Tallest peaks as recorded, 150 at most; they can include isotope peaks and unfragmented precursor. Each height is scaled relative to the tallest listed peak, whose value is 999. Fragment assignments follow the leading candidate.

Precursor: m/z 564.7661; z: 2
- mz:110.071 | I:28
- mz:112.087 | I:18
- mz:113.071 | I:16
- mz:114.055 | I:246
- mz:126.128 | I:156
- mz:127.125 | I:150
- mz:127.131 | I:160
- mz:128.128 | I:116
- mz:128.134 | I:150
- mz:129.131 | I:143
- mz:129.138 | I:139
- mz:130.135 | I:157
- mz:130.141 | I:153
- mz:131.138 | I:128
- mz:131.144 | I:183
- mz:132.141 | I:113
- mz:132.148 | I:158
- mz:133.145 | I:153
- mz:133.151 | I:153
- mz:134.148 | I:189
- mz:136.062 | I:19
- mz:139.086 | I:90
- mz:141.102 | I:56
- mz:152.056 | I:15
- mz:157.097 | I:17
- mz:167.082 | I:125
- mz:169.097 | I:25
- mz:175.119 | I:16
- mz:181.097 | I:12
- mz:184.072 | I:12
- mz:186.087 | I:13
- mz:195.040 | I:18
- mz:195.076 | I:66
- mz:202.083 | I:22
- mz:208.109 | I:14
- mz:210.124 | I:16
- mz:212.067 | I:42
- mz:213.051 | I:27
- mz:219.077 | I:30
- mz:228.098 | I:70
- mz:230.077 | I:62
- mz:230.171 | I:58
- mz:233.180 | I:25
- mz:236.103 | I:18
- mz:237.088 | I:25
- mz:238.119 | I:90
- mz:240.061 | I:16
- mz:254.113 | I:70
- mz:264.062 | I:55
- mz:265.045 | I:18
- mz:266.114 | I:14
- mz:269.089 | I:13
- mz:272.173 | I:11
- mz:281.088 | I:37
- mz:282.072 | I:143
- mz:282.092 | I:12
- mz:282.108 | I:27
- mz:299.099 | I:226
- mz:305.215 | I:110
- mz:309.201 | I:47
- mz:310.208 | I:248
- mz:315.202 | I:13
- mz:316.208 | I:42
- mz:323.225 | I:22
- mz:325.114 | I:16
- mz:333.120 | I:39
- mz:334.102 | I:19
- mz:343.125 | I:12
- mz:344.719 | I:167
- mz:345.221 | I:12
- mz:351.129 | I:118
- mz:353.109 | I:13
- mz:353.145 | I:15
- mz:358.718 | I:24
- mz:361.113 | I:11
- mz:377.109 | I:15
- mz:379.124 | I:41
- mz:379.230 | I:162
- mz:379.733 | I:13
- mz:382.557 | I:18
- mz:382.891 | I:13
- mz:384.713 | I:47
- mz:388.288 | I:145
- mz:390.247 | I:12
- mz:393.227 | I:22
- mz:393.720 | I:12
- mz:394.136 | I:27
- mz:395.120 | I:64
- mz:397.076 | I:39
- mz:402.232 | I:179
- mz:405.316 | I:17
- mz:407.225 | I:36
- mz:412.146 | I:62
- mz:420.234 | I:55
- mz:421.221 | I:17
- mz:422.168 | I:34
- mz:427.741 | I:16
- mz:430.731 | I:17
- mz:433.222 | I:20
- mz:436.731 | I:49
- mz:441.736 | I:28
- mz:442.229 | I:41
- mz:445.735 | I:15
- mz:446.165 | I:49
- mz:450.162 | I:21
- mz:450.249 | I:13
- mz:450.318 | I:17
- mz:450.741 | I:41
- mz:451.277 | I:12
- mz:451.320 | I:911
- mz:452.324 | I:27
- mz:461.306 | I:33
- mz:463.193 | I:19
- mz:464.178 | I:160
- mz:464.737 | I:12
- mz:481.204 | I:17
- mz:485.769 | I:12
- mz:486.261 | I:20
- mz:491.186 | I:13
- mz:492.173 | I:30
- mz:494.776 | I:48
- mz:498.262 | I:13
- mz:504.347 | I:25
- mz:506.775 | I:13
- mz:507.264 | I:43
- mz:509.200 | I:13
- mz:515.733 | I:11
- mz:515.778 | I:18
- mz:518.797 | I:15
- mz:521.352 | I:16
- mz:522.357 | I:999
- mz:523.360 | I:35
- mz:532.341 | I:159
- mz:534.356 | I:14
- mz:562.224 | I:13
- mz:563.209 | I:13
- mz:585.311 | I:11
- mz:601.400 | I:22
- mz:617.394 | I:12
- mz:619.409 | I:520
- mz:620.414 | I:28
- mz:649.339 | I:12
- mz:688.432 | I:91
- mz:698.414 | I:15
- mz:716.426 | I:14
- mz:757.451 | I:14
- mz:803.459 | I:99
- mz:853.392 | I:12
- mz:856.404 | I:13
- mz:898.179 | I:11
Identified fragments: y(1) 451.320; y(2) 522.357; y(3) 619.409; b(1) 114.055; b(2) 228.098; b(3) 343.125; y(2)-H2O 504.347; y(3)-H2O 601.400; y(4)-H3PO4 688.432; y(4)-H3PO4^2 344.719; y(5)-H3PO4 803.459; y(5)-H3PO4^2 402.232; b(3)-H2O 325.114; b(4)-H3PO4 412.146; b(5)-H3PO4 509.200; precursor-H3PO4^2 515.778; internal PA-CO 141.102; internal PA 169.097; internal ND-CO 202.083; internal ND 230.077; internal NDS(ph) 397.076; intact tag 305.215; reporter 126.128; reporter 127.125; reporter 127.131; reporter 128.128; reporter 128.134; reporter 129.131; reporter 129.138; reporter 130.135; reporter 130.141; reporter 131.138; reporter 131.144; reporter 132.141; reporter 132.148; reporter 133.145; reporter 133.151; reporter 134.148; y(4)-H3PO4^2 isotope 345.221; y(1) isotope 452.324; y(2) isotope 523.360; y(3) isotope 620.414
Putative peptide: (ac)-ANDS(ph)PAK(tmtpro) 99%
Modifications: acetylation on the N-terminus, phosphorylation on S4 and a TMTpro tag on K7; Formula: C38[13C]7H75N10[15N]2O19P; Explained intensity: 61%; Observed mass: 1127.518 Da; Residues the ladder does not order: none

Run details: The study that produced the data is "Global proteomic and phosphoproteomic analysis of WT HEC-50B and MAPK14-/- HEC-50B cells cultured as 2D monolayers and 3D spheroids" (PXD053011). The material is from Homo sapiens. The enzyme used for digestion was trypsin. The mass spectrometer used was Orbitrap Exploris 480, with HCD as the fragmentation method.